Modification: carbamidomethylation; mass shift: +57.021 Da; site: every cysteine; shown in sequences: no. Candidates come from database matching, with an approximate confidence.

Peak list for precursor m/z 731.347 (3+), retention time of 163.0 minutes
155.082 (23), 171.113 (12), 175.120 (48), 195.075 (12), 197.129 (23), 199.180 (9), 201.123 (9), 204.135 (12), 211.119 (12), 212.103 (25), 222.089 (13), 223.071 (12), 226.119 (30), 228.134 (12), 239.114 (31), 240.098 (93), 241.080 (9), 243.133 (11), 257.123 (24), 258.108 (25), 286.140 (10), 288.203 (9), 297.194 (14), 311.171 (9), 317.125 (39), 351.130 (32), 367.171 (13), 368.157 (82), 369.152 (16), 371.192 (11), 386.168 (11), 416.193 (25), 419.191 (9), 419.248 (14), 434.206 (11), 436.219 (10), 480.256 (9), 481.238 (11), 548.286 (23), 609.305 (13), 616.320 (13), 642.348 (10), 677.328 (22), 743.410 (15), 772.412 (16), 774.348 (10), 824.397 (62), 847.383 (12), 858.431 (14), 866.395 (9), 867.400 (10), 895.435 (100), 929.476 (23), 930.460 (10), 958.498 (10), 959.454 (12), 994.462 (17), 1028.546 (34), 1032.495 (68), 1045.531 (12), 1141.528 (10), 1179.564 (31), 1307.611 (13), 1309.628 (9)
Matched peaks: 175.120 (y1+ +R) | 288.203 (y2+ +I) | 419.248 (y3+ +M) | 548.286 (y4+ +E) | 677.328 (y5+ +E) | 824.397 (y6+ +F) | 895.435 (y7+ +A) | 1032.495 (y8+ +H) | 1179.564 (y9+ +F) | 1307.611 (y10+ +Q) | 847.383 (y13++ +EQE) | 257.123 (b2+ +QQ) | 774.348 (y12-NH3++) | 959.454 (y15-NH3++) | 239.114 (b2-H2O+) | 240.098 (b2-NH3+) | 367.171 (b3-H2O+) | 368.157 (b3-NH3+) | 480.256 (b4-H2O+) | 481.238 (b4-NH3+) | 609.305 (b5-H2O+) | 866.395 (b7-H2O+) | 994.462 (b8-H2O+) | 1141.528 (b9-H2O+) | 243.133 (int(LE)) | 258.108 (int(EQ)) | 371.192 (int(QLE)) | 386.168 (int(QEQ)) | 867.400 (b7-H2O+ 13C)
Candidates: {"QQQLEQEQFHAFEEMIR isolated at M+1": "90%"}
Modifications: none
Protein's organism: Homo sapiens
Residues whose order the peaks leave open: Q3-L4, E5-E7

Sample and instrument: Sample: Homo sapiens. Conditions of this sample: material: cell line; strain: OVCAR5. Proteolytic enzyme: trypsin. How were the ions fragmented? By HCD.